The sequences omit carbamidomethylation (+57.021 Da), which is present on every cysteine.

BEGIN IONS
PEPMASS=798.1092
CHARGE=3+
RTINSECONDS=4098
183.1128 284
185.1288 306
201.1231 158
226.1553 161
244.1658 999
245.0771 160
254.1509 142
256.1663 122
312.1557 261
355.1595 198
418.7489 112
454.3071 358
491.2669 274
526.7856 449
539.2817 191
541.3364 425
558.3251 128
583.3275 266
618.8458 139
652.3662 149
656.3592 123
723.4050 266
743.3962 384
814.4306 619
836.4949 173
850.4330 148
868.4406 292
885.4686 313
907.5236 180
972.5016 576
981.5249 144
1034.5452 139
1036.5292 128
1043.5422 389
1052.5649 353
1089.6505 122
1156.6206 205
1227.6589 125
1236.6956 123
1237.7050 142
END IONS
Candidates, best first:
1. LSEPAADLAIALALASAASDSPLPK: 99%
Monoisotopic mass: 2391.2897 Da
Mass error: +6.7 ppm
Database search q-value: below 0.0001
Neutral mass: 2391.306 Da
Explained peaks: 183.1128: b2-H2O; 185.1288: int(LA); 201.1231: b2; 226.1553: y2-H2O; 244.1658: y2; 256.1663: int(AIA); 312.1557: b3-H2O; 355.1595: int(PAAD); 454.3071: y4; 539.2817: int(PAADLA); 541.3364: y5; 656.3592: y6; 743.3962: y7; 814.4306: y8; 850.4330: b9-H2O; 868.4406: b9; 885.4686: y9; 972.5016: y10; 981.5249: b10; 1034.5452: b11-H2O; 1043.5422: y11; 1052.5649: b11; 1156.6206: y12; 1227.6589: y13; 1236.6956: b13; 1237.7050: b13 M+1

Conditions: Material from Streptomyces peucetius subsp. caesius was analysed. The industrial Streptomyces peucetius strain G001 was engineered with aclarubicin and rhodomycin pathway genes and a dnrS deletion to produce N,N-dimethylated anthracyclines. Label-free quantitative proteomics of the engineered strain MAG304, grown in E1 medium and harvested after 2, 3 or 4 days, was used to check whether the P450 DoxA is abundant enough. Protease for the digest: trypsin. Instrument: Q Exactive HF, HCD.